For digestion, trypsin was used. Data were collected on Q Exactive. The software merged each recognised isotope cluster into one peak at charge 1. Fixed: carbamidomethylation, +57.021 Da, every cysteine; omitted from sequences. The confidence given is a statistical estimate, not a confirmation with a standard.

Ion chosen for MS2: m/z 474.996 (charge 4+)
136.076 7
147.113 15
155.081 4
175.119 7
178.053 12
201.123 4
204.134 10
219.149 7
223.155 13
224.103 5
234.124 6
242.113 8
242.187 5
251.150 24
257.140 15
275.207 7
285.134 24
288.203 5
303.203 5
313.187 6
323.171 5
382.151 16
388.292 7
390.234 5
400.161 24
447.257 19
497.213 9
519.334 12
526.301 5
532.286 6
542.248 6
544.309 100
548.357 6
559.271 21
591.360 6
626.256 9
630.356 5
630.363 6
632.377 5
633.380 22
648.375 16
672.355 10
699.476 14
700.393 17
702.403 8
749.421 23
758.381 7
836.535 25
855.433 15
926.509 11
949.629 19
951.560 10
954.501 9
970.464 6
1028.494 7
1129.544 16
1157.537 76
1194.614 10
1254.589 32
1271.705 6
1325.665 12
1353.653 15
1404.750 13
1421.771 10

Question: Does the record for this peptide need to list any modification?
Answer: No, none to report.

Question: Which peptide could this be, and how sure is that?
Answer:
1. HFDPEFVREPVPGSVGK [confident, 99%]

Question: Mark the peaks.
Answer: y1 (147.113) | internal PG (155.081) | y2 (204.134) | internal PGS-H2O (224.103) | internal PGS (242.113) | a2 (257.140) | b2 (285.134) | y3 (303.203) | y7-H2O++ (313.187) | b3-H2O (382.151) | y4 (390.234) | b3 (400.161) | y5 (447.257) | b4 (497.213) | y6-H2O (526.301) | internal EFVR (532.286) | y6 (544.309) | b5 (626.256) | internal PEFVRE (758.381) | b8 (1028.494) | a9 (1129.544) | b9 (1157.537) | b10 (1254.589) | y12 (1271.705) | a11 (1325.665) | b11 (1353.653)

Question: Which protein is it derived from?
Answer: Uncharacterized protein (NEMVEDRAFT_v1g115630, A7SEW2), residues 361 to 377.

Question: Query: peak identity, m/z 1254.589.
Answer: At m/z 1254.589 the ion is b10, which denotes the first 10 residues (HFDPEFVREP), charge 1+.